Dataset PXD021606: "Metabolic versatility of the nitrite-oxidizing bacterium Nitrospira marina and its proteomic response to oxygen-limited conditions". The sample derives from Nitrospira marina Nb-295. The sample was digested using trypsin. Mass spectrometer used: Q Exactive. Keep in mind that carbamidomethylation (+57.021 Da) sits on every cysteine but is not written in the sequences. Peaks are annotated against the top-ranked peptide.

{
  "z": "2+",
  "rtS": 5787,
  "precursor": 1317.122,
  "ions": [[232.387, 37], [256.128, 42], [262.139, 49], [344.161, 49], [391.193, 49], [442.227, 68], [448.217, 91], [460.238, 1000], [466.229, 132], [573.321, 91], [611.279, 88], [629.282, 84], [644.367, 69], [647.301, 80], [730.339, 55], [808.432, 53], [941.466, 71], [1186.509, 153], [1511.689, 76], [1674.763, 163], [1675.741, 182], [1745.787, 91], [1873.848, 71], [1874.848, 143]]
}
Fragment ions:
460.24: y4
1674.76: y14
1874.85: y16 isotope
466.23: b5-H2O
1745.79: y15
573.32: y5
629.28: b6-H2O
647.30: b6
1511.69: y13
941.47: b9-H2O
1873.85: y16
644.37: y6
442.23: y4-H2O
262.14: y2
256.13: internal-GPT
Match: DIGPTYIQAYTSCNIEYAIPTDK (prob. 0.90)
Mods: only the fixed ones | Molecular formula: C117H177N27O40S | Monoisotopic mass: 2632.2367 Da | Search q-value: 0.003 | Stretches of unproven order: D1-Y6, T11-Y17, P20-T21, D22-K23